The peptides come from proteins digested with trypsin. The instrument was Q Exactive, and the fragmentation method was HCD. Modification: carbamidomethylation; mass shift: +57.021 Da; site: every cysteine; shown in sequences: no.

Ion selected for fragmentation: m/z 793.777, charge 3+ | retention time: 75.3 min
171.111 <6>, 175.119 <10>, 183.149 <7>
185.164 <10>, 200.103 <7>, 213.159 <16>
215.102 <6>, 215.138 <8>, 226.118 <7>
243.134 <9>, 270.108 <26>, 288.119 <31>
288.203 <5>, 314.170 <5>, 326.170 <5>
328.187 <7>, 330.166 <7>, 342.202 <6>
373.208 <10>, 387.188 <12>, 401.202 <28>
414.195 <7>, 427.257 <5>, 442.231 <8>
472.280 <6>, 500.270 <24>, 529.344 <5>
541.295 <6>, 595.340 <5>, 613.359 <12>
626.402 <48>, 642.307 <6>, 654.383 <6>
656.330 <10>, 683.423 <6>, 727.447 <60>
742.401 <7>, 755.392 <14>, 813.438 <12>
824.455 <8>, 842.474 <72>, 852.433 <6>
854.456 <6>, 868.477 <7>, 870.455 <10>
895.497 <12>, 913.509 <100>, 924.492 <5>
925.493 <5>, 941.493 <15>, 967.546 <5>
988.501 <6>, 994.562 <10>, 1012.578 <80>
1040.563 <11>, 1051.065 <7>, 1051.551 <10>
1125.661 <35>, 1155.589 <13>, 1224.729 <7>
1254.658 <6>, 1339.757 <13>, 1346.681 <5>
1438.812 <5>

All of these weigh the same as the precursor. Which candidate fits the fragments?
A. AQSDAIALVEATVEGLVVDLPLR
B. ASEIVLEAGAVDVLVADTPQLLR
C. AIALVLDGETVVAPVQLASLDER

It's B: ASEIVLEAGAVDVLVADTPQLLR. b and y ions matched to peaks: 4 for A, 23 for B and 1 for C.

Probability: 99%
Peak identities: 171.111 -> internal-AV, 175.119 -> y1, 185.164 -> internal-IV-CO, 200.103 -> internal-AGA, 213.159 -> internal-IV, 215.102 -> internal-VD, 215.138 -> internal-EI-CO, 226.118 -> internal-PQ, 243.134 -> internal-EI, 270.108 -> b3-H2O, 288.119 -> b3, 288.203 -> y2, 314.170 -> internal-LEA, 328.187 -> internal-DVL, 330.166 -> internal-SEI, 342.202 -> internal-EIV, 373.208 -> a4, 387.188 -> internal-VADT, 401.202 -> b4, 427.257 -> internal-VDVL, 472.280 -> a5, 500.270 -> b5, 529.344 -> y4, 595.340 -> b6-H2O, 613.359 -> b6, 626.402 -> y5, 727.447 -> y6, 742.401 -> b7, 813.438 -> b8, 824.455 -> y7-H2O, 842.474 -> y7, 870.455 -> b9, 895.497 -> y8-H2O, 913.509 -> y8, 941.493 -> b10, 994.562 -> y9-H2O, 1012.578 -> y9, 1040.563 -> b11, 1125.661 -> y10, 1155.589 -> b12, 1224.729 -> y11, 1254.658 -> b13, 1339.757 -> y12, 1438.812 -> y13